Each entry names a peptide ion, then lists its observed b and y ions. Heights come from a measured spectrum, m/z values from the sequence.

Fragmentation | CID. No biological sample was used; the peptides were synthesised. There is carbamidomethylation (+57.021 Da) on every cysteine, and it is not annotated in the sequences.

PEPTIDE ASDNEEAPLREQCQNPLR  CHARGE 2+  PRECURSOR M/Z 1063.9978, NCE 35
{385.256, 20} = y3+
{499.299, 10} = y4+
{627.357, 10} = y5+
{705.867, 50} = y11++
{741.386, 370} = y12++
{787.388, 20} = y6+
{805.907, 170} = y13++
{870.428, 30} = y14++
{915.447, 70} = y7+
{927.405, 999} = b9+
{976.942, 40} = b17++
{984.963, 90} = y16++
{1028.479, 20} = y17++
{1044.489, 50} = y8+
{1083.506, 20} = b10+
{1212.549, 40} = b11+
{1340.608, 20} = b12+
{1500.638, 10} = b13+
{1628.697, 10} = b14+
{1742.740, 50} = b15+
{1952.877, 30} = b17+

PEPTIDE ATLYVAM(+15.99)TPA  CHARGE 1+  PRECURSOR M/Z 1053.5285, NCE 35
{435.191, 13} = y4+
{506.228, 27} = y5+
{548.308, 27} = b5+
{605.296, 54} = y6+
{619.345, 40} = b6+
{766.380, 135} = b7+
{768.360, 54} = y7+
{867.428, 999} = b8+
{881.444, 27} = y8+
{964.481, 27} = b9+

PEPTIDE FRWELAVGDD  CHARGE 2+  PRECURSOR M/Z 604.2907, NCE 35
{249.072, 60} = y2+
{304.177, 30} = b2+
{306.093, 240} = y3+
{402.214, 20} = b6++
{405.162, 280} = y4+
{451.748, 200} = b7++
{476.199, 140} = y5+
{480.259, 30} = b8++
{490.256, 30} = b3+
{530.757, 50} = y9++
{537.772, 400} = b9++
{589.283, 130} = y6+
{619.299, 100} = b4+
{718.325, 30} = y7+
{732.383, 210} = b5+
{803.420, 529} = b6+
{902.488, 999} = b7+
{904.405, 90} = y8+
{959.510, 90} = b8+
{1074.537, 20} = b9+

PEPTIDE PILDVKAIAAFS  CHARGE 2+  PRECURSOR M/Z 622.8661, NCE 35
{211.144, 174} = b2+
{253.118, 337} = y2+
{324.155, 163} = y3+
{333.713, 35} = b6++
{369.231, 23} = b7++
{395.193, 139} = y4+
{403.742, 23} = y8++
{425.773, 35} = b8++
{439.255, 267} = b4+
{461.292, 35} = b9++
{496.811, 325} = b10++
{508.277, 93} = y5+
{517.798, 58} = y10++
{538.324, 441} = b5+
{570.345, 999} = b11++
{574.340, 93} = y11++
{579.314, 221} = y6+
{666.419, 58} = b6+
{707.409, 186} = y7+
{737.456, 139} = b7+
{806.477, 232} = y8+
{850.540, 616} = b8+
{921.504, 593} = y9+
{992.614, 859} = b10+
{1034.588, 732} = y10+
{1139.682, 35} = b11+
{1147.672, 46} = y11+

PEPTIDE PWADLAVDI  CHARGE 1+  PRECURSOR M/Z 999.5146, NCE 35
{284.139, 30} = b2+
{355.176, 100} = b3+
{470.203, 559} = b4+
{583.287, 230} = b5+
{645.345, 10} = y6+
{654.325, 719} = b6+
{716.383, 20} = y7+
{753.393, 999} = b7+
{868.420, 939} = b8+

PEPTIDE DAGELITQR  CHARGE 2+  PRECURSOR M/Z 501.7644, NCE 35
{175.119, 380} = y1+
{187.071, 260} = b2+
{244.093, 100} = b3+
{259.158, 20} = y4++
{303.178, 200} = y2+
{315.700, 80} = y5++
{373.135, 480} = b4+
{380.222, 60} = y6++
{404.225, 999} = y3+
{408.732, 240} = y7++
{444.251, 120} = y8++
{486.219, 939} = b5+
{517.309, 759} = y4+
{599.304, 579} = b6+
{630.393, 919} = y5+
{700.351, 140} = b7+
{759.436, 100} = y6+
{816.457, 260} = y7+
{828.410, 160} = b8+

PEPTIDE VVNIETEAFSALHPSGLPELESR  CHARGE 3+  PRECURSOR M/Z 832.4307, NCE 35
{262.151, 10} = y2+
{313.187, 70} = b3+
{391.194, 20} = y3+
{422.232, 10} = y7++
{426.271, 100} = b4+
{450.743, 20} = y8++
{494.259, 30} = y9++
{504.278, 50} = y4+
{542.785, 60} = y10++
{555.314, 100} = b5+
{611.315, 140} = y11++
{633.320, 40} = y5+
{656.361, 80} = b6+
{667.857, 120} = y12++
{703.375, 220} = y13++
{706.364, 80} = b13++
{730.373, 120} = y6+
{746.891, 360} = y14++
{754.891, 70} = b14++
{785.404, 90} = b7+
{798.407, 90} = b15++
{820.426, 450} = y15++
{843.457, 10} = y7+
{856.441, 310} = b8+
{883.460, 40} = b17++
{900.479, 30} = y8+
{920.465, 260} = y17++
{931.986, 30} = b18++
{970.989, 529} = y18++
{987.511, 50} = y9+
{996.507, 60} = b19++
{1003.509, 90} = b9+
{1035.510, 999} = y19++
{1084.563, 140} = y10+
{1090.542, 50} = b10+
{1092.053, 210} = y20++
{1117.571, 20} = b21++
{1149.074, 699} = y21++
{1161.087, 20} = b22++
{1161.579, 50} = b11+
{1198.608, 20} = y22++
{1221.622, 40} = y11+
{1274.663, 50} = b12+
{1334.706, 10} = y12+
{1405.743, 10} = y13+
{1411.722, 40} = b13+

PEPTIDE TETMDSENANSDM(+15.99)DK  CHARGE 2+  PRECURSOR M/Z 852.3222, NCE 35
{262.140, 39} = y2+
{332.145, 137} = b3+
{463.186, 39} = b4+
{524.202, 176} = y4+
{563.719, 59} = y10++
{578.213, 196} = b5+
{611.234, 372} = y5+
{621.233, 39} = y11++
{665.245, 78} = b6+
{686.753, 98} = y12++
{725.277, 490} = y6+
{737.277, 999} = y13++
{794.287, 176} = b7+
{796.314, 235} = y7+
{801.798, 78} = y14++
{908.330, 98} = b8+
{910.357, 509} = y8+
{979.367, 294} = b9+
{1039.400, 215} = y9+
{1093.410, 157} = b10+
{1126.432, 568} = y10+
{1180.442, 78} = b11+
{1241.459, 450} = y11+
{1372.499, 255} = y12+
{1473.547, 255} = y13+
{1557.532, 118} = b14+

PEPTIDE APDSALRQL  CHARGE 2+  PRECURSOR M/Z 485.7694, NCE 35
{169.097, 60} = b2+
{260.160, 40} = y2+
{284.124, 110} = b3+
{356.193, 30} = b7++
{371.156, 90} = b4+
{401.725, 20} = y7++
{416.262, 220} = y3+
{420.222, 300} = b8++
{442.193, 210} = b5+
{450.251, 999} = y8++
{529.346, 390} = y4+
{555.277, 60} = b6+
{600.383, 170} = y5+
{687.415, 230} = y6+
{711.378, 120} = b7+
{802.442, 290} = y7+
{839.437, 50} = b8+
{899.495, 10} = y8+

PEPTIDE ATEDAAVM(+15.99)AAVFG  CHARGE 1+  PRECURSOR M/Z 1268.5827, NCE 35
{488.199, 10} = b5+
{559.236, 20} = b6+
{611.286, 20} = y6+
{658.304, 20} = b7+
{710.354, 10} = y7+
{781.391, 10} = y8+
{805.340, 80} = b8+
{876.377, 100} = b9+
{947.414, 360} = b10+
{1046.482, 999} = b11+
{1096.498, 10} = y11+
{1193.551, 899} = b12+

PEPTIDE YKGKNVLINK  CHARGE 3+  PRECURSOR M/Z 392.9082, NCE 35
{147.113, 120} = y1+
{187.624, 30} = y3++
{244.166, 60} = y4++
{261.156, 110} = y2+
{292.166, 190} = b2+
{293.700, 50} = y5++
{296.166, 80} = b5++
{345.700, 210} = b6++
{349.187, 40} = b3+
{350.721, 40} = y6++
{374.240, 609} = y3+
{402.242, 100} = b7++
{414.769, 30} = y7++
{443.279, 999} = y8++
{458.784, 80} = b8++
{477.282, 110} = b4+
{487.324, 559} = y4+
{507.327, 380} = y9++
{515.806, 160} = b9++
{586.392, 140} = y5+
{591.325, 40} = b5+
{690.393, 50} = b6+
{700.435, 80} = y6+
{803.477, 20} = b7+
{885.552, 10} = y8+

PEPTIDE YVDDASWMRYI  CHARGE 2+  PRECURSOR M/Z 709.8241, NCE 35
{263.139, 150} = b2+
{295.165, 250} = y2+
{378.166, 90} = b3+
{451.266, 480} = y3+
{463.731, 30} = y7++
{493.193, 130} = b4+
{521.245, 390} = y8++
{562.745, 320} = b9++
{564.230, 220} = b5+
{578.758, 90} = y9++
{582.307, 509} = y4+
{628.292, 30} = y10++
{644.277, 999} = b10++
{651.262, 210} = b6+
{768.386, 400} = y5+
{837.341, 130} = b7+
{855.418, 509} = y6+
{926.455, 170} = y7+
{968.382, 160} = b8+
{1041.482, 120} = y8+
{1124.483, 529} = b9+
{1156.509, 589} = y9+
{1255.578, 10} = y10+
{1287.546, 90} = b10+

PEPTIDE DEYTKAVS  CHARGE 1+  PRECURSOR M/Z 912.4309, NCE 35
{404.250, 20} = y4+
{408.140, 30} = b3+
{505.298, 20} = y5+
{509.188, 100} = b4+
{637.283, 60} = b5+
{668.361, 30} = y6+
{708.320, 230} = b6+
{797.404, 50} = y7+
{807.388, 999} = b7+

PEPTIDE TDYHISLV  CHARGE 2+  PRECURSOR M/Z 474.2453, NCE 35
{217.082, 190} = b2+
{231.170, 160} = y2+
{284.676, 20} = y5++
{318.202, 50} = y3+
{359.164, 30} = b6++
{366.208, 20} = y6++
{380.145, 50} = b3+
{415.706, 509} = b7++
{423.721, 60} = y7++
{431.286, 110} = y4+
{517.204, 90} = b4+
{568.345, 30} = y5+
{630.288, 180} = b5+
{717.320, 320} = b6+
{731.409, 380} = y6+
{830.404, 999} = b7+
{846.436, 30} = y7+